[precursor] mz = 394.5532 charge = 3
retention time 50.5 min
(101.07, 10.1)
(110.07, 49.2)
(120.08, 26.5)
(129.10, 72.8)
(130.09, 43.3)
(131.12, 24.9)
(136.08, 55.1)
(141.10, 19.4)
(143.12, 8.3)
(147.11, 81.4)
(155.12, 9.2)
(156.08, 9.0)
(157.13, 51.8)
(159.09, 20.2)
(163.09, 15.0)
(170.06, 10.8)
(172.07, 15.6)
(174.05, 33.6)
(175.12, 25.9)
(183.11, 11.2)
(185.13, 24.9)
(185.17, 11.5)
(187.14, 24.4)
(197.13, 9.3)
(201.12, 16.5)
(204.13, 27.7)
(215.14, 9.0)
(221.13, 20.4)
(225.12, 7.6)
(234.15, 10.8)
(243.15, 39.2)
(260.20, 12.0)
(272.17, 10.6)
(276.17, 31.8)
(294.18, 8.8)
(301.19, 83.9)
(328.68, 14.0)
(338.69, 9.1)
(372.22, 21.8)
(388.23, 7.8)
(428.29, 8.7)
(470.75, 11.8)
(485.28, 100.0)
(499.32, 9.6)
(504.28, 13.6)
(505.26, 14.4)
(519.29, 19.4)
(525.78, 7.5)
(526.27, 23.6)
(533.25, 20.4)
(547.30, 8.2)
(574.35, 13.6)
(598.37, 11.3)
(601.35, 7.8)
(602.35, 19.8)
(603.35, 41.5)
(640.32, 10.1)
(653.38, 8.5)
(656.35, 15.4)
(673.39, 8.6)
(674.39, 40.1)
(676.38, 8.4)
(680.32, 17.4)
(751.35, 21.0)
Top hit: IQGNLHFAPGK (99%)
Mods: none
Elemental formula: C54H84N16O14
Precursor error: +2.1 ppm
Backbone bonds with an ion: 7 of 10
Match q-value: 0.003
Order not shown by the fragments: I1-Q2, G3-L5
Marked peaks: y_1 = 147.11, y_2 = 204.13, y_3 = 301.19, y_4 = 372.22, y_5 = 519.29, y_6 = 656.35, y_6(2+) = 328.68, y_9(2+) = 470.75, y_1-18 = 129.10, y_1-17 = 130.09, y_10-17(2+) = 526.27, b_2-17 = 225.12, Q immonium = 101.07, H immonium = 110.07, F immonium = 120.08

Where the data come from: The peptides result from digestion with trypsin. Which fragmentation method? HCD.